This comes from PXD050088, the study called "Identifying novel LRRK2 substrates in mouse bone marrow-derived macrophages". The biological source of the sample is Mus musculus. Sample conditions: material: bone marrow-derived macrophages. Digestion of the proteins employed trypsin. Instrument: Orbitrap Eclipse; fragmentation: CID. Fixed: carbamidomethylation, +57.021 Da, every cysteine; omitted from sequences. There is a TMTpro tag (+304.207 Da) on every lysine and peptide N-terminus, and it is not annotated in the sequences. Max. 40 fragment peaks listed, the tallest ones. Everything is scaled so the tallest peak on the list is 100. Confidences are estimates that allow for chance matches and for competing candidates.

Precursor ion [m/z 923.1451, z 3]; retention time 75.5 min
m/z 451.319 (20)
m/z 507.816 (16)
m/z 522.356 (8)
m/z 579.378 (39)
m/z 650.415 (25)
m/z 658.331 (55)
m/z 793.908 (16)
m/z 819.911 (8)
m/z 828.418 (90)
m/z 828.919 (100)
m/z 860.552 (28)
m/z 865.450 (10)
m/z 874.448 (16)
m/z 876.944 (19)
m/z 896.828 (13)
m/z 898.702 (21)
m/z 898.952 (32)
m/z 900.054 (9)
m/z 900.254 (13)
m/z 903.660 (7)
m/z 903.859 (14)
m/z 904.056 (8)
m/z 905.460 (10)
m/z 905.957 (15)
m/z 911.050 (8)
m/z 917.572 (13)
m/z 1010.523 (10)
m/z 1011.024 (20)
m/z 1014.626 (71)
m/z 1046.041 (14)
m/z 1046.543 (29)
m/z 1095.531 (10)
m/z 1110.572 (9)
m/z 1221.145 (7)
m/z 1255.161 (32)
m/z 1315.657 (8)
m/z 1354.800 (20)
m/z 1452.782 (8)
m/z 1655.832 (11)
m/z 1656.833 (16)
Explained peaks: 451.319: y1, 522.356: y2, 579.378: y3, 650.415: y4, 860.552: y6, 917.572: y7, 1014.626: y8, 507.816: y8(2+), 1452.782: y12, 1011.024: y17(2+), 1315.657: b9, 658.331: b9(2+), 793.908: b12(2+), 1354.800: y12-98, 1655.832: b13-98, 828.418: b13-98(2+), 876.944: b14-98(2+), 905.460: b15-98(2+), 1010.523: b17-98(2+), 1046.041: b18-98(2+), 828.919: b13-98(2+) 13C, 905.957: b15-98(2+) 13C, 1046.543: b18-98(2+) 13C, 1656.833: b13-98 13C
Matches:
#1 AENQRPAEDSALS(ph)PGPLAGAK 0.99
Backbone bonds with an ion: 10 of 20
Protein: Leucine-rich repeat flightless-interacting protein 1 (Lrrfip1, Q3UZ39)
Protein positions: 290-310
Protein's organism: Mus musculus
Neutral mass: 2766.413 Da